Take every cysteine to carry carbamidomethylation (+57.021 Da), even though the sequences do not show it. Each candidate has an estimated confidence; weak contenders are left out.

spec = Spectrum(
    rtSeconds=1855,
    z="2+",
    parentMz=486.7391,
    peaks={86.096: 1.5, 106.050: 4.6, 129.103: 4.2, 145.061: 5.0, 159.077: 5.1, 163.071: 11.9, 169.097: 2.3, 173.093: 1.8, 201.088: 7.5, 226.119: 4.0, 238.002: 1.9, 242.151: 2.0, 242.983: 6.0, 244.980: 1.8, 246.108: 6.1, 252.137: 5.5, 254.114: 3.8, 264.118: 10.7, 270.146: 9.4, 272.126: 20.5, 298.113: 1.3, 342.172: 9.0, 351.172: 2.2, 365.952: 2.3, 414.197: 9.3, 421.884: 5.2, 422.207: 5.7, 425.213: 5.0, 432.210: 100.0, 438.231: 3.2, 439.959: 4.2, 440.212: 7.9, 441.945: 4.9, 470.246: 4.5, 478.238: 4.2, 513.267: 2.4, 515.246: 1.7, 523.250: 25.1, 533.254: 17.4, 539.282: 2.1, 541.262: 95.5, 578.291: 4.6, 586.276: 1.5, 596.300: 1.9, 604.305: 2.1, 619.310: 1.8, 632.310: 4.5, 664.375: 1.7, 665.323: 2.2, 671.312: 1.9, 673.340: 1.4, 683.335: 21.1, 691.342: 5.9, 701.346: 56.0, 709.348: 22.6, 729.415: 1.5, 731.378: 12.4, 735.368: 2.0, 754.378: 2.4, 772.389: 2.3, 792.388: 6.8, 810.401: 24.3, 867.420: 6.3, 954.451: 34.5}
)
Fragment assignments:
mz,ion
106.050,y1
145.061,y2-H2O
159.077,int(TG)
163.071,y2
169.097,int(AP)
173.093,a2
201.088,b2
246.108,y3-H2O
252.137,int(PAT-H2O)
254.114,b3-H2O
264.118,y3
270.146,int(PAT)
272.126,b3
351.172,b4-H2O
414.197,y5-H2O
422.207,b5-H2O
432.210,y5
440.212,b5
513.267,a6
515.246,y6-H2O
523.250,b6-H2O
533.254,y6
539.282,int(PATPAT)
541.262,b6
586.276,y7-H2O
604.305,y7
683.335,y8-H2O
691.342,b8-H2O
701.346,y8
709.348,b8
754.378,y9-H2O
772.389,y9
792.388,b9-H2O
810.401,b9
867.420,b10
Candidate sequences:
1. EAAPATPATGS, 90%
Formula: C40H65N11O17
Calculated monoisotopic mass: 971.4560 Da
Precursor error: +7.9 ppm
Share of listed intensity explained: 79%
Bonds covered: 8 of 10
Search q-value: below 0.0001
Neutral mass: 971.464 Da
Stretches of unproven order: E1-A2, P7-A8

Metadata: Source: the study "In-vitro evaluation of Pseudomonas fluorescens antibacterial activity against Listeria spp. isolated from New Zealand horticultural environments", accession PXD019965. Sample: Pseudomonas fluorescens. Conditions of this sample: material: cells; medium: BHI broth; time: 24 h growth; extract: whole-cell lysate, tryptic digest. Enzyme used for proteolysis: trypsin. Run on TripleTOF 6600.